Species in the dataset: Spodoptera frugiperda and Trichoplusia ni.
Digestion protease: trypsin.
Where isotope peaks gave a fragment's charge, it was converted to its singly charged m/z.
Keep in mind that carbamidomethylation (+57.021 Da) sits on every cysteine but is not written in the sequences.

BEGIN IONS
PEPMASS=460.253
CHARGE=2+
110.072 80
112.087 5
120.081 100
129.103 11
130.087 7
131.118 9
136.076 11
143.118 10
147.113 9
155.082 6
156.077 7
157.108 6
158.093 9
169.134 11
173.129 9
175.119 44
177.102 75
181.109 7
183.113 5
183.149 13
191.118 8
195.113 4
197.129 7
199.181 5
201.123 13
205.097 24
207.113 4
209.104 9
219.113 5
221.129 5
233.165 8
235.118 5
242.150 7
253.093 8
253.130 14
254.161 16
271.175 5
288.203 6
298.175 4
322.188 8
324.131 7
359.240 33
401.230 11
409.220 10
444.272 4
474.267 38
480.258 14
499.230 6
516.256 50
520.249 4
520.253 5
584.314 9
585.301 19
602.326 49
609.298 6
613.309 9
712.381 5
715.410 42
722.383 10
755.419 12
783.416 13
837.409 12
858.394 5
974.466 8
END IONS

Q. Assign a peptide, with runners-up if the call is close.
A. GFLQDALR
Confidence: firm

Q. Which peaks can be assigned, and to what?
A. 120.081 imm(F); 177.102 a2; 602.326 y5; 175.119 y1; 715.410 y6; 474.267 y4; 359.240 y3; 205.097 b2; 585.301 y5-NH3; 158.093 y1-NH3; 584.314 y5-H2O; 242.150 LQ internal; 157.108 y1-H2O; 288.203 y2; 271.175 y2-NH3; 112.087 imm(R-NH3)

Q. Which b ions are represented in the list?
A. b2.